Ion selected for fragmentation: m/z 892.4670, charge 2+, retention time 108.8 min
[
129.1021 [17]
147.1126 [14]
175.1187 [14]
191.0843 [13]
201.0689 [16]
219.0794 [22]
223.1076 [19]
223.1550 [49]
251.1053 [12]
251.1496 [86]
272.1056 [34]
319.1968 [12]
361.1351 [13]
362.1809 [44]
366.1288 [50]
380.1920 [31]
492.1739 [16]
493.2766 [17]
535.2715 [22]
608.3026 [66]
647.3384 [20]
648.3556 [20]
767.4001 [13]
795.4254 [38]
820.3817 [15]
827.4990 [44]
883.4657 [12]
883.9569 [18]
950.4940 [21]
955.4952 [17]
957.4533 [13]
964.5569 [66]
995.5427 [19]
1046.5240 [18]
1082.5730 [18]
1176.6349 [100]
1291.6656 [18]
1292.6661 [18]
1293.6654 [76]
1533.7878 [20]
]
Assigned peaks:
  175.12 y1+
  223.16 a2+
  251.15 b2+
  362.18 b3-H2O+
  380.19 b3+
  493.28 b4+
  608.30 b5+
  767.40 y13++
  820.38 b7+
  827.50 y7+
  883.47 precursor-H2O++
  883.96 precursor-NH3++
  964.56 y8+
  1176.63 y10+
  1291.67 y11+
  1292.67 y11+ iso1
  1533.79 y13+
Match: HLEIN[Deamidated]PDHPIVETLR
Probability correct: 99%
Mods: deamidation on N5; Matched intensity: 55%; Source protein: Heat shock protein HSP 90-beta (HSP90AB1, P08238); Species: Homo sapiens; Residues the ladder does not order: H1-L2, P6-D7, P9-L14

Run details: Organism: Homo sapiens. Conditions of this sample: run type: fraction series; strain: HEK293; material: cells; dose: 250 µg peptide; fraction: 03. The digest was prepared with trypsin. Fragmentation by HCD.